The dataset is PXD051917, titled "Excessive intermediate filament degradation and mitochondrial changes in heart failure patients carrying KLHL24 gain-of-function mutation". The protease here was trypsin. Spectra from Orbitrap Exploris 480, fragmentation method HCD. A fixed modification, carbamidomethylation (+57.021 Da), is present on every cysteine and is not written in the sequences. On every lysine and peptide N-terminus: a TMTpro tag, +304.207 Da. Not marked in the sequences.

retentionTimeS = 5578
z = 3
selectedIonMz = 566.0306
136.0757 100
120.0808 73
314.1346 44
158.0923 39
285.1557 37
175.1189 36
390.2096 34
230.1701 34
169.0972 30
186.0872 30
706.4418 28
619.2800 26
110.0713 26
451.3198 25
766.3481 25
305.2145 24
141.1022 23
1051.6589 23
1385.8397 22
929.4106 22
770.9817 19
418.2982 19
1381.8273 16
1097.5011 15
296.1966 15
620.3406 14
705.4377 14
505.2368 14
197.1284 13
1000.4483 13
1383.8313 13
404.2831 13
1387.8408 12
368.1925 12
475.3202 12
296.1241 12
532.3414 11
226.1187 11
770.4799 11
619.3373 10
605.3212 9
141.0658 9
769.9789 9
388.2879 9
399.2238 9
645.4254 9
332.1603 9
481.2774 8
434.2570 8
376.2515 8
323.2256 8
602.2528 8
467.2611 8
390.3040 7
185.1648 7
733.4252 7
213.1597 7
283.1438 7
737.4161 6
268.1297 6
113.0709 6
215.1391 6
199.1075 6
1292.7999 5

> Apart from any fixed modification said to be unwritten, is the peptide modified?
Nope.

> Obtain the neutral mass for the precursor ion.
In daltons, 1695.070, from (m/z − 1.00728) × 3.

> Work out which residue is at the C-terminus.
Arginine (R)

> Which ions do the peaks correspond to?
136.0757: imm. Y
158.0923: y1-NH3+
175.1189: y1+
305.2145: whole tag
332.1603: int. PAY
404.2831: b1+
532.3414: b2+
645.4254: b3+
1051.6589: y6+
1292.7999: y8+

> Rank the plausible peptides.
VQLPAYLKR
How sure: 0.90

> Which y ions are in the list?
y1, y6 and y8.